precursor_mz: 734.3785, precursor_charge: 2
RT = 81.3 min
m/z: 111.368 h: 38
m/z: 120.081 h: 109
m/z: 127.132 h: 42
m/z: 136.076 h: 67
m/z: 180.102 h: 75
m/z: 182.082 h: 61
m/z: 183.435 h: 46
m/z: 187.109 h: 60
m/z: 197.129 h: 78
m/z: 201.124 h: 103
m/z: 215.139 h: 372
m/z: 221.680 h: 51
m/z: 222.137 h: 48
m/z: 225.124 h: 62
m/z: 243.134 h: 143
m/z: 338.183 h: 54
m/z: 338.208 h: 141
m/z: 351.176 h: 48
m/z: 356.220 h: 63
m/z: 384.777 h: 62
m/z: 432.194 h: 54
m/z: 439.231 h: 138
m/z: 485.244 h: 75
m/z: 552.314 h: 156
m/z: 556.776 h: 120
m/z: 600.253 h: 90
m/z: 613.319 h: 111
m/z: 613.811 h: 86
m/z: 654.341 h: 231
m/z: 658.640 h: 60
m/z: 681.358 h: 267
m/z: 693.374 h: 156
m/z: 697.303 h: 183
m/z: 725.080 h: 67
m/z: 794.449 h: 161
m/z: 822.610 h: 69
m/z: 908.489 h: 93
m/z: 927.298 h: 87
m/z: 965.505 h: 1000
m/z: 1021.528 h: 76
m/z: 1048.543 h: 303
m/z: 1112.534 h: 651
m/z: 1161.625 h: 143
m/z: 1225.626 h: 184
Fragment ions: 965.505 y8, 1112.534 y9, 215.139 a2, 1048.543 y9-64, 681.358 y5, 1225.626 y10, 794.449 y6, 552.314 y4, 243.134 b2, 1161.625 y10-64, 338.208 b3-18, 439.231 y3, 556.776 y9^2, 613.319 y10^2, 908.489 y7, 485.244 b4-18, 136.076 Imm-Y, 356.220 b3, 225.124 b2-18, 182.082 y1, 338.183 y2, 432.194 internal-IM(+15.99)GN
Plausible peptides:
* EIIM(+15.99)GNIELTRY: 99%
Modified residues: oxidation on M4
Molecular formula: C64H106N16O21S
Calculated mass: 1466.7439 Da
Explained intensity: 70%
Neutral mass: 1466.742 Da
Order not fixed by the main ion series: E1-I2

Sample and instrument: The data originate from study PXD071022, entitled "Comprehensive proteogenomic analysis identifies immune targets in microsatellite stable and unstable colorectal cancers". In terms of species, the sample is from Homo sapiens. These are peptides measured without any protease digest. Which instrument? Orbitrap Ascend.